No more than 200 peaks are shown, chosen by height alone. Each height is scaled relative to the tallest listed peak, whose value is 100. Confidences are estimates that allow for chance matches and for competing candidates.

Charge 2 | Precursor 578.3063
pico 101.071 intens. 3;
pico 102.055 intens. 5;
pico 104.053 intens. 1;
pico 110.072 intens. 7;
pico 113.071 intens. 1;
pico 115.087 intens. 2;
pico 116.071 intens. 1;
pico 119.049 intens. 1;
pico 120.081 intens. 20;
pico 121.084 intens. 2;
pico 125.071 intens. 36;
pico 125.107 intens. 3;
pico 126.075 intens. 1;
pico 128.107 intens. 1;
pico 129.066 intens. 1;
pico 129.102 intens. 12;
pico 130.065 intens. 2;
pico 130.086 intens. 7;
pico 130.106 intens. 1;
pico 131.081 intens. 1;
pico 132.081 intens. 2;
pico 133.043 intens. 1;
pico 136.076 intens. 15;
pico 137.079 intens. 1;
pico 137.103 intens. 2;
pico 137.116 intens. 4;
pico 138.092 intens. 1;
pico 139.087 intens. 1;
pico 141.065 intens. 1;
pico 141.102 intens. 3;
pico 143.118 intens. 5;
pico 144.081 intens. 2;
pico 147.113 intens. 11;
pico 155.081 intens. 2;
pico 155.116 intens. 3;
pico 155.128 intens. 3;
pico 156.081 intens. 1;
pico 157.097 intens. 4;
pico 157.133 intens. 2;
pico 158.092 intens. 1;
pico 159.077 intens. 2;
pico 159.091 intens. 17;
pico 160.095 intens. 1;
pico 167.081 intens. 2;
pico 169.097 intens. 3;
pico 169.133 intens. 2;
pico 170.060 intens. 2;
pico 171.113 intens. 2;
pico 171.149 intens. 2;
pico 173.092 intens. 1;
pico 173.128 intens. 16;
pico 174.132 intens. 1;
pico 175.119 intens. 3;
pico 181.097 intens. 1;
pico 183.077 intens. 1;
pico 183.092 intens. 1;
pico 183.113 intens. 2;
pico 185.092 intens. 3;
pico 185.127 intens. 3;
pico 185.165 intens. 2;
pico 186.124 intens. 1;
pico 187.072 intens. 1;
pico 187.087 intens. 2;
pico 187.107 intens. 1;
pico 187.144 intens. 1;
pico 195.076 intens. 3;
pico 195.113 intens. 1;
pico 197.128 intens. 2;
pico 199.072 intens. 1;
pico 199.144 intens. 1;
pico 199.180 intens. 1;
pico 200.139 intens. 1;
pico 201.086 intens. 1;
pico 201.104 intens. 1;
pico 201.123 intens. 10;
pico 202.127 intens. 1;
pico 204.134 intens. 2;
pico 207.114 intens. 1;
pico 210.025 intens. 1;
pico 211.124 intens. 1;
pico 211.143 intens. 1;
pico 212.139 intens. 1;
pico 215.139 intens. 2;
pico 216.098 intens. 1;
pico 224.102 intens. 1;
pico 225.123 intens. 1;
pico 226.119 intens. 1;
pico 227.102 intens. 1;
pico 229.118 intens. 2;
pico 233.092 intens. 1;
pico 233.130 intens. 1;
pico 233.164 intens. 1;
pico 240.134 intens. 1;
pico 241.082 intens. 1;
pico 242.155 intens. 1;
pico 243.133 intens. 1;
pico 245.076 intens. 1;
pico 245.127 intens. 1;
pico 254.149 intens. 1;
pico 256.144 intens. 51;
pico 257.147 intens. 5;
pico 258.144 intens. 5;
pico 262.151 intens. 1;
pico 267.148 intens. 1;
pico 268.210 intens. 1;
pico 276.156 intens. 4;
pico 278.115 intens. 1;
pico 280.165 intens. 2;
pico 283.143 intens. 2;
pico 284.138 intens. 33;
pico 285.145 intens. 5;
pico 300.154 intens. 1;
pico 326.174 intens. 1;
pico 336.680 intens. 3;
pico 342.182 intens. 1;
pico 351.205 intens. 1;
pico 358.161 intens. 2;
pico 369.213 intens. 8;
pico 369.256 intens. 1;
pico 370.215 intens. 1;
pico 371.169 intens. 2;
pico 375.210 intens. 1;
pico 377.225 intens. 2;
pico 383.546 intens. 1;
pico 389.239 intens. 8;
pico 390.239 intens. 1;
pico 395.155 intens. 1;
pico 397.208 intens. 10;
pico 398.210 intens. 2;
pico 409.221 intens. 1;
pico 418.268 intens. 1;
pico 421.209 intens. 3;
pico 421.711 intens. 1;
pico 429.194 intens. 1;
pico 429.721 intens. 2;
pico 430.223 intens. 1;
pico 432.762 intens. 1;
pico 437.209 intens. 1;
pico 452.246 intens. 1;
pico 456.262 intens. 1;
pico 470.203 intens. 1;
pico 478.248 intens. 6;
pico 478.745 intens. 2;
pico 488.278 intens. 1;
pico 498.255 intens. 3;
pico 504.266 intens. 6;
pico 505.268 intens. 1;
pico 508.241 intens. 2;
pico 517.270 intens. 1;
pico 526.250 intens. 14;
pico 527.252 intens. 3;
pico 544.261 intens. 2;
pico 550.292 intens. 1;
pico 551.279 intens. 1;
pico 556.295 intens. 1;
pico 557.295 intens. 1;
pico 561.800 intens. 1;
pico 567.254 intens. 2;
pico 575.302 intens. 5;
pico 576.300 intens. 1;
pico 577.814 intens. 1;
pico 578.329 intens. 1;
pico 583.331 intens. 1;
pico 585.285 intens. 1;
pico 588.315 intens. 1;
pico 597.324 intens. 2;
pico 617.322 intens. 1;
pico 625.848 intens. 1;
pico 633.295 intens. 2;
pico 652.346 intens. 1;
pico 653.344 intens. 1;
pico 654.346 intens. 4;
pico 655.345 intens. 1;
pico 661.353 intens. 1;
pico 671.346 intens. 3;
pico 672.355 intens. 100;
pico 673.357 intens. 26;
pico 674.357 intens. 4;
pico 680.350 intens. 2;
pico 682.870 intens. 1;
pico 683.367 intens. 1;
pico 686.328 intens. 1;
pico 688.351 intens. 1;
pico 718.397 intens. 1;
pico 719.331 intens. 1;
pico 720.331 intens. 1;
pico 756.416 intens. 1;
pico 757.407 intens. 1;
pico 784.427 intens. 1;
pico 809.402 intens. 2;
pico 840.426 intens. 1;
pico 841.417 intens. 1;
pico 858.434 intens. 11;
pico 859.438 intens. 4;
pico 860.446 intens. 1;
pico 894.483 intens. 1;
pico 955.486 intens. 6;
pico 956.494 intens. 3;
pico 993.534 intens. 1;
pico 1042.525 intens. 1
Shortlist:
1) LSPWPADLEK [99%]
Share of listed intensity explained: 49%
Backbone bonds with an ion: 9 of 9
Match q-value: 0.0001
Species: Homo sapiens
Measured neutral mass: 1154.598 Da
Stretches of unproven order: none
Annotation: 147.113 y1, 276.156 y2, 389.239 y3, 504.266 y4, 575.302 y5, 672.355 y6, 336.680 y6++, 858.434 y7, 429.721 y7++, 955.486 y8, 478.248 y8++, 1042.525 y9, 201.123 b2, 652.346 b6, 129.102 y1-H2O, 130.086 y1-NH3, 258.144 y2-H2O, 654.346 y6-H2O, 840.426 y7-H2O, 421.209 y7-NH3++, 183.113 b2-H2O, 280.165 b3-H2O, 173.128 a2, 300.154 internal ADL, 358.161 internal DLE, 371.169 internal SPW, 397.208 internal PADL, 470.203 internal WPAD, 526.250 internal PADLE, 567.254 internal PWPAD, 102.055 imm(E), 159.091 imm(W), 130.106 y1-H2O isotope, 160.095 imm(W) isotope, 174.132 a2 isotope, 202.127 b2 isotope, 390.239 y3 isotope, 398.210 internal PADL isotope, 421.711 y7-NH3++ isotope, 430.223 y7++ isotope, 478.745 y8++ isotope, 505.268 y4 isotope, 527.252 internal PADLE isotope, 576.300 y5 isotope, 653.344 b6 isotope, 655.345 y6-H2O isotope, 673.357 y6 isotope, 674.357 y6 2nd isotope, 859.438 y7 isotope, 860.446 y7 2nd isotope, 956.494 y8 isotope

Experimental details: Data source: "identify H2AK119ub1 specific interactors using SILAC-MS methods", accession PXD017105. The biological source of the sample is Homo sapiens. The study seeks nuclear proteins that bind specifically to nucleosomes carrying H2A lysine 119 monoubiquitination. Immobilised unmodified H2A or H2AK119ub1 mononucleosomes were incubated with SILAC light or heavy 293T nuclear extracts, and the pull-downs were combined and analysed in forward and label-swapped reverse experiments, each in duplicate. Experimental condition: strain: HEK293T; material: nuclear extract pull-down; extract: mononucleosome pull-down, in-gel digest; bait: H2AK119ub1 mononucleosome and unmodified H2A mononucleosome mixed. Protein cleavage by trypsin. MS2 spectra: HCD, acquired on Q Exactive.